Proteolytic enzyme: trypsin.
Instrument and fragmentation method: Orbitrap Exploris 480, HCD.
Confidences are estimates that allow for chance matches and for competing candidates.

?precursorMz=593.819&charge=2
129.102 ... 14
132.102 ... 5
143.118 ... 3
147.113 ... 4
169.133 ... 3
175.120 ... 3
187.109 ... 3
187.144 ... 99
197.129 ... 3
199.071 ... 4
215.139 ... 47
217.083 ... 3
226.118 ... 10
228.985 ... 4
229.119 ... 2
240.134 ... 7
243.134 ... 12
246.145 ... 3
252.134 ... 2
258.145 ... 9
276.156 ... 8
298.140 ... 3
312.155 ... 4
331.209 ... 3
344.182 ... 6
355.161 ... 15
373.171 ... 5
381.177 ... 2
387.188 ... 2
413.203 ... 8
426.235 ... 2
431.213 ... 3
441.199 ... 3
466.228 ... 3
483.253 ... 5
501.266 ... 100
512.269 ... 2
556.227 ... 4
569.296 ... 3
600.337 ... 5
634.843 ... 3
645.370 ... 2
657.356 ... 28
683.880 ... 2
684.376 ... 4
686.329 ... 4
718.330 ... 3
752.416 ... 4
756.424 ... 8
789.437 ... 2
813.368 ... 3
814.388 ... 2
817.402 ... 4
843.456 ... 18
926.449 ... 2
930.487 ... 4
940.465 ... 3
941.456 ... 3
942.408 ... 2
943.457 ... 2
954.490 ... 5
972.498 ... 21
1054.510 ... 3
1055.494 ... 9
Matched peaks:
147.113 → y1+
276.156 → y2+
501.266 → y4+
600.337 → y5+
657.356 → y6+
756.424 → y7+
843.456 → y8+
972.498 → y9+
215.139 → b2+
344.182 → b3+
431.213 → b4+
129.102 → y1-H2O+
258.145 → y2-H2O+
387.188 → y3-NH3+
483.253 → y4-H2O+
954.490 → y9-H2O+
197.129 → b2-H2O+
413.203 → b4-H2O+
512.269 → b5-H2O+
569.296 → b6-H2O+
187.144 → a2+
187.109 → int. SV
199.071 → int. ES-H2O
217.083 → int. ES
226.118 → int. PQ
243.134 → int. LE
355.161 → int. PQE
373.171 → int. ESVG
Suggested sequence: TLESVGVPQEK (confidence 99%)
Chemical formula: C51H87N13O19 | Monoisotopic mass: 1185.6241 Da | Intensity explained: 79% | Bond coverage: 8 of 10 | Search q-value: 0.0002 | Precursor neutral mass: 1185.623 Da